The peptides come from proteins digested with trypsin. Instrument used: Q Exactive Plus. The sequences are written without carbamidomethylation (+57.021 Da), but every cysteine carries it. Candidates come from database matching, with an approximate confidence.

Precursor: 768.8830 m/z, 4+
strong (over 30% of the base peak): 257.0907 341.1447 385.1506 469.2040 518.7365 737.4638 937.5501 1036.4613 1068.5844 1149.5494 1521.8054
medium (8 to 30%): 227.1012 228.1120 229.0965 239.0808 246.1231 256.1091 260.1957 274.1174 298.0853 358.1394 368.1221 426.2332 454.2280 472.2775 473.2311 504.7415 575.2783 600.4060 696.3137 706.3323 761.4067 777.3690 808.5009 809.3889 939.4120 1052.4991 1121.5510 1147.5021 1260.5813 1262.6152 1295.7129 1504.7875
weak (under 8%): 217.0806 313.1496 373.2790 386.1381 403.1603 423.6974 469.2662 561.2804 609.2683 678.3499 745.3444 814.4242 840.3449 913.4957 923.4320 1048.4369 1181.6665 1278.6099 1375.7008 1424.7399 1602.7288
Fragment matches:
ion	m/z
y2	260.20
y3	373.28
y5	600.41
y6	737.46
y7	808.50
y8	937.55
y9	1068.58
y10	1181.67
y11	1295.71
y12	1424.74
y13	1521.81
y13^2	761.41
b2	274.12
b3	403.16
y13-NH3	1504.79
b2-H2O	256.11
b3-H2O	385.15
a2	246.12
internal PEN	341.14
internal IPEN	454.23
internal PPTCLH	706.33
Sequences that fit:
1. WSEPPTCLHACVIPENIMEAHNIILK (almost certain)
Formula: C136H214N36O39S3
Bond coverage: 13 of 25
Residues the ladder does not order: W1-S2, P4-I13, N22-I23, L25-K26